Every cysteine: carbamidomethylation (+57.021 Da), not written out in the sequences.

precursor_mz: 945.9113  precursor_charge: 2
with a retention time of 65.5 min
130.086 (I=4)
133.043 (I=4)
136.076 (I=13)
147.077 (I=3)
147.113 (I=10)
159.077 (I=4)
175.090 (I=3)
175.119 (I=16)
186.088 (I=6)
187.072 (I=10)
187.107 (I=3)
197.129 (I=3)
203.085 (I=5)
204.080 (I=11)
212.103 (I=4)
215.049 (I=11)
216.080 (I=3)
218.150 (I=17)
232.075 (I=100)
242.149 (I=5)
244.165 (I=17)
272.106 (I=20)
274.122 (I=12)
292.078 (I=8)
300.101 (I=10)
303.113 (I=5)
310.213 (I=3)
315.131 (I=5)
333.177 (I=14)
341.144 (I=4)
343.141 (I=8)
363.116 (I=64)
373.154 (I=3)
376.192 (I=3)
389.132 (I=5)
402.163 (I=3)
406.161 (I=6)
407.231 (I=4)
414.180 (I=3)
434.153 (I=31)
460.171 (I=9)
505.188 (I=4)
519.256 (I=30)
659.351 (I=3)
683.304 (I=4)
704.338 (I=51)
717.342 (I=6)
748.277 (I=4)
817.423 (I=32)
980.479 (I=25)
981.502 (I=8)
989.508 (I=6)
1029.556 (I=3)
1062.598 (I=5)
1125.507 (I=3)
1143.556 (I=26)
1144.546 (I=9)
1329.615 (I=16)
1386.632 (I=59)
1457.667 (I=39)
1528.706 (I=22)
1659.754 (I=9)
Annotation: 147.11 (y_1) | 218.15 (y_2) | 333.18 (y_3) | 519.26 (y_4) | 704.34 (y_6) | 817.42 (y_7) | 980.48 (y_8) | 1143.56 (y_9) | 1329.62 (y_11) | 1386.63 (y_12) | 1457.67 (y_13) | 1528.71 (y_14) | 1659.75 (y_15) | 232.08 (b_2) | 363.12 (b_3) | 434.15 (b_4) | 505.19 (b_5) | 748.28 (b_8) | 130.09 (y_1-NH3) | 204.08 (a_2) | 406.16 (a_4) | 159.08 (GE-CO internal) | 175.09 (MA-CO internal) | 186.09 (GQ internal) | 187.07 (GE internal) | 203.09 (MA internal) | 274.12 (MAA internal) | 292.08 (CM internal) | 315.13 (AGGE internal) | 133.04 (imm. C(cam)) | 136.08 (imm. Y)
What it could be:
1. ACMAAGGEYYLGQWDAK | near certain, 99%
PTMs: only the fixed ones; Elemental formula: C83H119N21O26S2; Intensity explained: 77%; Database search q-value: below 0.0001; Protein's organism: Myxococcus xanthus; Stretches of unproven order: A1-C2, G7-E8, G12-Q13

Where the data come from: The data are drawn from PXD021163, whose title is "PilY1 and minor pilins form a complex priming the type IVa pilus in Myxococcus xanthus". Biological source: Myxococcus xanthus DK 1622. Conditions of this sample: strain: DK1622 derivative. Cleavage enzyme: trypsin. Mass spectrometer used: Q Exactive.